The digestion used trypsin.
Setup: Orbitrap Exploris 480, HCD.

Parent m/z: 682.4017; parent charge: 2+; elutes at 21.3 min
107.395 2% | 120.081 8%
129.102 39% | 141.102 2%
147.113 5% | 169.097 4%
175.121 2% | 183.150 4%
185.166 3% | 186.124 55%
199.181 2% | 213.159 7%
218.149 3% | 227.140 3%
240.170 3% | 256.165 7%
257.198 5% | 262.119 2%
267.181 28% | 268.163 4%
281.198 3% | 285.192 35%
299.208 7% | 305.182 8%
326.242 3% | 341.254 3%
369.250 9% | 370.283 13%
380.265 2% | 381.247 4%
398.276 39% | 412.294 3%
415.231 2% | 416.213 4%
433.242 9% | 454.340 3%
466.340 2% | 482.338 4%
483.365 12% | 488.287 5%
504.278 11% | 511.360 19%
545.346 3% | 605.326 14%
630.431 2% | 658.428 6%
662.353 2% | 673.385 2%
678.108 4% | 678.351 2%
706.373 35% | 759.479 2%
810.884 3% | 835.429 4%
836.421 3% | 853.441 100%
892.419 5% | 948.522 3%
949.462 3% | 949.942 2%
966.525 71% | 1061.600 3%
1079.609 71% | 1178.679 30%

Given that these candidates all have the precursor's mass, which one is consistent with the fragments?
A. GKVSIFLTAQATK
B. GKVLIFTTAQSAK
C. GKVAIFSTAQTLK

Answer: B
b and y ions matched: 5 for A, 17 for B and 5 for C.

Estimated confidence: almost certain
Fragment assignments: immonium F 120.081; y1-H2O 129.102; y1 147.113; b2-NH3 169.097; internal-VL-CO 185.166; b2 186.124; internal-VL 213.159; y2 218.149; a3 257.198; b3-H2O 267.181; b3-NH3 268.163; b3 285.192; y3 305.182; internal-VLI 326.242; internal-KVL 341.254; a4 370.283; b4-H2O 380.265; b4-NH3 381.247; b4 398.276; y4-H2O 415.231; y4-NH3 416.213; y4 433.242; internal-KVLI 454.340; a5 483.365; y5 504.278; b5 511.360; y6 605.326; a6 630.431; b6 658.428; y7 706.373; b7 759.479; y8-H2O 835.429; y8-NH3 836.421; y8 853.441; y9-H2O 948.522; y9 966.525; y10-H2O 1061.600; y10 1079.609; y11 1178.679